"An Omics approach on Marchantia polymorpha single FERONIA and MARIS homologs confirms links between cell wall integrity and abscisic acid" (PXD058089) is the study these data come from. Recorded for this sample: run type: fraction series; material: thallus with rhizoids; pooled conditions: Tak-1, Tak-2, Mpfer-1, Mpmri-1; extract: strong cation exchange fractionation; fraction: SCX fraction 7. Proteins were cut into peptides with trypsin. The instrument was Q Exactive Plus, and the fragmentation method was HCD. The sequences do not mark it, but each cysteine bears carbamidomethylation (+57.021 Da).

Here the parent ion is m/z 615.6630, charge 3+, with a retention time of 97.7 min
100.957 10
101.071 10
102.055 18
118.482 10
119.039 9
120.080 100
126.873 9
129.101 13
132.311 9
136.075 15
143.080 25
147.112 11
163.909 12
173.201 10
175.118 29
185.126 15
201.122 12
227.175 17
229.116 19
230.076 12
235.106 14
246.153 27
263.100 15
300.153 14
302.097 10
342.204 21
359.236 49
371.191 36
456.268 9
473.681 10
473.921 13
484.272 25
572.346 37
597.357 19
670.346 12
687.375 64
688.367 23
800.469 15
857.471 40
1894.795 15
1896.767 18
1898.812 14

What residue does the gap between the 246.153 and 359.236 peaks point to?
The residue matching the gap of 113.083 is leucine or isoleucine (L/I), residue mass 113.084.

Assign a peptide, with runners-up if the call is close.
1. AALDLIFDEGLDNVIAR (confidence 99%)

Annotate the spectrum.
* 102.06 = Imm-E
* 120.08 = Imm-F
* 143.08 = b2
* 175.12 = y1
* 185.13 = AL internal
* 201.12 = LD-CO internal
* 227.18 = LI internal
* 229.12 = LD internal
* 230.08 = DN internal
* 235.11 = FD-CO internal
* 246.15 = y2
* 263.10 = FD internal
* 300.15 = ALD internal
* 302.10 = DEG internal
* 342.20 = y3-NH3
* 359.24 = y3
* 371.19 = b4
* 484.27 = b5
* 572.35 = y5
* 597.36 = b6
* 670.35 = y6-NH3
* 687.38 = y6
* 800.47 = y7
* 857.47 = y8

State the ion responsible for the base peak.
That peak, m/z 120.080, is Imm-F: the immonium ion of phenylalanine.